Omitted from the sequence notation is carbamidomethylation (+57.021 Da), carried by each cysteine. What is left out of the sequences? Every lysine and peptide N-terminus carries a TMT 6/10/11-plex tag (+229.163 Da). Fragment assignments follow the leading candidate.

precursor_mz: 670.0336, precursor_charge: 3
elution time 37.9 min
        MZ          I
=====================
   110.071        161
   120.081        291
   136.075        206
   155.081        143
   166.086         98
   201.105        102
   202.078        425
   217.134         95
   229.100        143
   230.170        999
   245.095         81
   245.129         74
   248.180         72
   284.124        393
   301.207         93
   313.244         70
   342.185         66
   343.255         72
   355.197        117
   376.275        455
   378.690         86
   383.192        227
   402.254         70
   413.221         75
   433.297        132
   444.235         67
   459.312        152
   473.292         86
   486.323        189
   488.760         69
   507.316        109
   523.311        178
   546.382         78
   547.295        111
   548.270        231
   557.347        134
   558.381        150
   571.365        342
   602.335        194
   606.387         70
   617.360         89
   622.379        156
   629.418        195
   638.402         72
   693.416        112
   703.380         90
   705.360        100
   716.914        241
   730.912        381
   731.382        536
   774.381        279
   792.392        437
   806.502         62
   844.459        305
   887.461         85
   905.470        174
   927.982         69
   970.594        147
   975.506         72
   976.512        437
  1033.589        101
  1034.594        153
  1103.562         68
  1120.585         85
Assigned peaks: y1+ +F 166.09, y5+ 548.27, y8+ +GAK 1033.59, b1+ +A 301.21, b2+ +T 402.25, b3+ +A 473.29, b4+ +E 602.34, b5+ +E 731.38, b6+ +L 844.46, b7+ +M 975.51, b9+ +GA 1103.56, b10++ +K 730.91, a5+ 703.38, int PGE 284.12, int PGEV 383.19, int GAK 486.32, int MGAK 617.36, imm F 120.08, intact tag 230.17
Plausible peptides:
#1 ATAEELMGAKPGEVF | 0.70
#2 ATAEEIMGAKPGEVF | 0.30
Mass alone cannot separate the I and L versions.

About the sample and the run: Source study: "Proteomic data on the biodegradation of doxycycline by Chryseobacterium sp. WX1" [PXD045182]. The sample was taken from Chryseobacterium sp. P567. Experimental condition: strain: WX1; material: cells; time: 24 h; medium: doxycycline degradation medium. The digestion used trypsin. MS/MS on Orbitrap Exploris 480, fragmentation by HCD.